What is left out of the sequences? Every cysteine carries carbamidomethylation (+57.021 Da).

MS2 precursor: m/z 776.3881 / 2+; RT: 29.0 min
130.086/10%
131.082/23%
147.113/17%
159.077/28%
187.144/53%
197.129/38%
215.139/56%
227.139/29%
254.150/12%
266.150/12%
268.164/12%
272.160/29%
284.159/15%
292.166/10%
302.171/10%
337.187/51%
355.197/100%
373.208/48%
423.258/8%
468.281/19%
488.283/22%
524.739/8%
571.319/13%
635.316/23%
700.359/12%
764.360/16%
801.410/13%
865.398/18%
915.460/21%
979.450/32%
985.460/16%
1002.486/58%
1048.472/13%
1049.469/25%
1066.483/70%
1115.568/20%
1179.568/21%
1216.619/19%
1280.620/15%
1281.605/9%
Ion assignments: 147.113 is y1; 488.283 is y4; 635.316 is y5; 764.360 is y6; 979.450 is y8; 1066.483 is y9; 1179.568 is y10; 1280.620 is y11; 159.077 is b2; 272.160 is b3; 373.208 is b4; 130.086 is y1-NH3; 571.319 is y5-CH4SO; 700.359 is y6-CH4SO; 801.410 is y7-CH4SO; 1002.486 is y9-CH4SO; 1048.472 is y9-H2O; 524.739 is y9-H2O^2; 1115.568 is y10-CH4SO; 1216.619 is y11-CH4SO; 254.150 is b3-H2O; 355.197 is b4-H2O; 468.281 is b5-H2O; 131.082 is a2; 187.144 is IT-CO internal; 197.129 is IT-H2O internal; 215.139 is IT internal; 284.159 is TLS-H2O internal; 302.171 is TLS internal
Possible identities:
  SAITLSNTEM(ox)NNIK - near certain
PTMs: oxidation on M10 | Molecular formula: C63H110N18O25S | Calculated mass: 1550.7610 Da | Mass error: +0.4 ppm | Matched intensity: 79% | Backbone bonds with an ion: 9 of 13 | Precursor neutral mass: 1550.762 Da | Order not fixed by the main ion series: S1-A2, N7-T8, N11-I13

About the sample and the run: organism=Homo sapiens. MS2 fragmentation method: HCD.